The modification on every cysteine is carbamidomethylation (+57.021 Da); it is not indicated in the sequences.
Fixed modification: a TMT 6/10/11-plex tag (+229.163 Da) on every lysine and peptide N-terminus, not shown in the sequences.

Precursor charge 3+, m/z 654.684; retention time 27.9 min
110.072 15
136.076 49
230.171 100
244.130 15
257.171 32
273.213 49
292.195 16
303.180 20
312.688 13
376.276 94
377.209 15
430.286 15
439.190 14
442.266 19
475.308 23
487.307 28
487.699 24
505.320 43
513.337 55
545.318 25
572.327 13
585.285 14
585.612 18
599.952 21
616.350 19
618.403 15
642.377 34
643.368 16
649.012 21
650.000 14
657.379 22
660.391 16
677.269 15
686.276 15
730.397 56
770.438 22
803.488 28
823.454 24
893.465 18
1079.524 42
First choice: VTDANYGELQEHK
Estimated probability: 99%
Modifications: only the fixed ones; Formula: C80[13C]8H138N20[15N]2O28; Share of listed intensity explained: 58%; Bonds covered: 10 of 12; Species: Mus musculus; Order not shown by the fragments: V1-T2, G7-E8
Peak identities: 376.276: y1 +K | 513.337: y2 +H | 257.171: y2(2+) | 642.377: y3 +E | 770.438: y4 +Q | 442.266: y5(2+) +L | 430.286: b2 +VT | 545.318: b3 +D | 616.350: b4 +A | 730.397: b5 +N | 893.465: b6 +Y | 1079.524: b8 +GE | 312.688: y3-18(2+) | 377.209: y4-17(2+) | 649.012: prec-17(3+) | 110.072: H immonium | 136.076: Y immonium | 230.171: cleaved tag

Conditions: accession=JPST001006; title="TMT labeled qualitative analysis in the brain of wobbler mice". The sample was sourced from Mus musculus. Recorded for this sample: material: brain; tmt mix: wobbler and wild type; fraction: 5. For digestion, trypsin was used. The spectra were recorded on Q Exactive.